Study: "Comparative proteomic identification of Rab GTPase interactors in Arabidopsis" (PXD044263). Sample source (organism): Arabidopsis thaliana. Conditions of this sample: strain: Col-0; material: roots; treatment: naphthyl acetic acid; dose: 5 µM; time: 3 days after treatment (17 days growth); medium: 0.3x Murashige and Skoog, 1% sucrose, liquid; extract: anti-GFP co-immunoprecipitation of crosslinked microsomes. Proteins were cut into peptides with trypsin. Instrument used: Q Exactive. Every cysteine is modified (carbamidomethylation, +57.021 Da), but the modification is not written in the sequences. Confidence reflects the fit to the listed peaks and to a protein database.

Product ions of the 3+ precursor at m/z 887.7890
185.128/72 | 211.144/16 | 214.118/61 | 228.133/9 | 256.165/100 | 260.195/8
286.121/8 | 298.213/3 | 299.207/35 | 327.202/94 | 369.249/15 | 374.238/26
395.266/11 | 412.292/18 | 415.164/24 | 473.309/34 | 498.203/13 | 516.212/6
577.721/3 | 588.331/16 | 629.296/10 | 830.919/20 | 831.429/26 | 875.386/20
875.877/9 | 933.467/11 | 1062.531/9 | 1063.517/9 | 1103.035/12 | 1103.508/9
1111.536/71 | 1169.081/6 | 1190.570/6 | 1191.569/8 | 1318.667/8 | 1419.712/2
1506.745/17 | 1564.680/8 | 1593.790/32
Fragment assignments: y2 +LK = 260.195 | y3 +N = 374.238 | y4 +V = 473.309 | y5 +D = 588.331 | y8 +DMV = 933.467 | y10 +QE = 1190.570 | y11 +K = 1318.667 | y12 +T = 1419.712 | y13 +S = 1506.745 | y14 +S = 1593.790 | y20++ = 1111.536 | b2 +IA = 185.128 | b3 +A = 256.165 | b4 +A = 327.202 | a4 = 299.207 | internal LP = 211.144 | internal VN = 214.118 | internal NL = 228.133 | internal PGM = 286.121 | internal PGME = 415.164 | internal PGMET = 516.212 | internal PGMETL = 629.296 | y10 M+1 = 1191.569
Suggested sequence: IAAALPGMETLSSTKQEDMVDVNLK 0.99
Formula: C113H193N29O40S2; Theoretical neutral mass: 2660.3401 Da; Matched intensity: 78%; Cleavages seen: 14 of 24